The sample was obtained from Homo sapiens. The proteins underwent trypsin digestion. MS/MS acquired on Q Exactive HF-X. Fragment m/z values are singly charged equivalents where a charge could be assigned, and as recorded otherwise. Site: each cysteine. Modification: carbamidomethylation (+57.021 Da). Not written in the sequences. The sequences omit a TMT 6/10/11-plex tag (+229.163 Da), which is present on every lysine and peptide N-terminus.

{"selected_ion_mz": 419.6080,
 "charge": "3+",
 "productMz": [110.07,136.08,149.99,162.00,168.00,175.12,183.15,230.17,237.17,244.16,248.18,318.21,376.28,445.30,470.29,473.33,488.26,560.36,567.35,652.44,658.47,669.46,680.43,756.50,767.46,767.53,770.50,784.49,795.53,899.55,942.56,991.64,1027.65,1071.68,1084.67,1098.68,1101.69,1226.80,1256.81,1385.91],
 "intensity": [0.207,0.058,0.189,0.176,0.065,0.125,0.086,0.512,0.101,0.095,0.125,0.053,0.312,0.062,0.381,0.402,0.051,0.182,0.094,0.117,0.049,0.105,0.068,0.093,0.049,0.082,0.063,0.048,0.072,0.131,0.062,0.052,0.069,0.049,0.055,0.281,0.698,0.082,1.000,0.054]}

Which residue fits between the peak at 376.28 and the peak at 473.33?
The gap comes to 97.05. The residue that fits is proline (P), residue mass 97.05.

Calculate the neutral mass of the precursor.
Result 1255.802 Da; calc: (m/z − 1.00728) × 3.

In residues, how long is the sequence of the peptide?
Its length is 7 residues.

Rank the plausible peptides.
TRPISPK
Match confidence: 0.98

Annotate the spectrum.
m/z 376.28: y1 +K
m/z 473.33: y2 +P
m/z 237.17: y2++
m/z 560.36: y3 +S
m/z 770.50: y5 +PI
m/z 244.16: b2++ +TR
m/z 784.49: b5 +PIS
m/z 470.29: b2-NH3
m/z 567.35: b3-NH3
m/z 680.43: b4-NH3
m/z 767.46: b5-NH3
m/z 756.50: a5
m/z 1256.81: p
m/z 230.17: tag ion

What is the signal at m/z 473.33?
At m/z 473.33 the ion is y2, which denotes the last 2 residues (PK), charge 1+.

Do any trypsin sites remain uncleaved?
There are none.